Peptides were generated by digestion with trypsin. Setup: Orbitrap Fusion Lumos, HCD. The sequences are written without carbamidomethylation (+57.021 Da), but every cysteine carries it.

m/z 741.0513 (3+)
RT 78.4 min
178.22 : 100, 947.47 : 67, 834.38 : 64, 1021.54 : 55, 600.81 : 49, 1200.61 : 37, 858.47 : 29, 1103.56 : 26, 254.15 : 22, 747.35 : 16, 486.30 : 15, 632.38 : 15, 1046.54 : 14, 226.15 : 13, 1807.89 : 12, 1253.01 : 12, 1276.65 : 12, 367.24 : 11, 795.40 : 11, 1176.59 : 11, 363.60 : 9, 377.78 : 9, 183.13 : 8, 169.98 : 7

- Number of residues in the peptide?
  Number of residues: 18.

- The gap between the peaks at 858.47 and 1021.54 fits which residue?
  Gap: 163.07 | Match: tyrosine (Y) | Residue mass: 163.06

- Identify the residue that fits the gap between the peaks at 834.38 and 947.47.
  The peaks are 113.09 apart, matching leucine or isoleucine (L/I) with residue mass 113.08.

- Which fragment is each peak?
  747.35 [y6+]; 834.38 [y7+ +S]; 947.47 [y8+ +L]; 1046.54 [y9+ +V]; 1103.56 [y10+ +G]; 1200.61 [y11+ +P]; 600.81 [y11++]; 632.38 [b4+]; 858.47 [b6+ +PE]; 1021.54 [b7+ +Y]; 254.15 [PGV internal]; 367.24 [PGVL internal]

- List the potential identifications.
  YK(+114.04)LLPEYPGVLSDVQEEK, near certain, 99%

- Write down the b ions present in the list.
  b4, b6 and b7.

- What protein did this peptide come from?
  Dihydrofolate reductase (DHFR, P00374), residues 157 to 174.

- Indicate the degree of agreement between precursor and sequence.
  The error is +0.3 ppm, given a calculated m/z of 741.0511.

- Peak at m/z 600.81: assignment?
  Peak at m/z 600.81, assigned y11++: the last 11 residues (PGVLSDVQEEK), charge 2+.